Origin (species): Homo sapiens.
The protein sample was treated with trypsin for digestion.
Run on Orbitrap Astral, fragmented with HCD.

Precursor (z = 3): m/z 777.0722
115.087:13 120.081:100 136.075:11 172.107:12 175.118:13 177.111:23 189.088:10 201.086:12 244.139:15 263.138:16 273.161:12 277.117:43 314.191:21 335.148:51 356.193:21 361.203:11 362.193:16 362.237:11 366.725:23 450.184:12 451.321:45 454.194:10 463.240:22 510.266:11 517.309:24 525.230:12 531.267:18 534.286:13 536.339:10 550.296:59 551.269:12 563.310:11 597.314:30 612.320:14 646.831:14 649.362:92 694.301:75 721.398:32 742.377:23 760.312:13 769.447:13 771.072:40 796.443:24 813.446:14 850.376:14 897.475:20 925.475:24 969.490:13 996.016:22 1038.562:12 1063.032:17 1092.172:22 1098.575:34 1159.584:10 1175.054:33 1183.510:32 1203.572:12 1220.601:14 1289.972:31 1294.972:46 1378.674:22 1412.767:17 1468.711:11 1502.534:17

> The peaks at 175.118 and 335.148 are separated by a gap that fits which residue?
The separation is 160.030, consistent with cysteine (C) with carbamidomethylation at residue mass 160.031.

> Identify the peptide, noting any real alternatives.
[+304.2071]-GGMVFELANSIVLPFDC[+57.0215]R [near certain]

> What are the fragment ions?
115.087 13 unassigned
120.081 100 immonium F
136.075 11 unassigned
172.107 12 unassigned
175.118 13 y1
177.111 23 unassigned
189.088 10 unassigned
201.086 12 unassigned
244.139 15 unassigned
263.138 16 unassigned
273.161 12 unassigned
277.117 43 unassigned
314.191 21 unassigned
335.148 51 y2
356.193 21 unassigned
361.203 11 unassigned
362.193 16 unassigned
362.237 11 b1
366.725 23 unassigned
450.184 12 y3
451.321 45 unassigned
454.194 10 unassigned
463.240 22 unassigned
510.266 11 y8++
517.309 24 unassigned
525.230 12 unassigned
531.267 18 unassigned
534.286 13 unassigned
536.339 10 unassigned
550.296 59 b3
551.269 12 unassigned
563.310 11 unassigned
597.314 30 unassigned
612.320 14 unassigned
646.831 14 unassigned
649.362 92 b4
694.301 75 y5
721.398 32 unassigned
742.377 23 unassigned
760.312 13 unassigned
769.447 13 unassigned
771.072 40 precursor-H2O+++
796.443 24 b5
813.446 14 unassigned
850.376 14 unassigned
897.475 20 a6
925.475 24 b6
969.490 13 unassigned
996.016 22 unassigned
1038.562 12 b7
1063.032 17 unassigned
1092.172 22 unassigned
1098.575 34 unassigned
1159.584 10 unassigned
1175.054 33 unassigned
1183.510 32 unassigned
1203.572 12 y10-NH3
1220.601 14 y10
1289.972 31 unassigned
1294.972 46 unassigned
1378.674 22 unassigned
1412.767 17 unassigned
1468.711 11 unassigned
1502.534 17 unassigned

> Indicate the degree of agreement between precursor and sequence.
By calculation the m/z is 777.0716, which means an error of +0.7 ppm.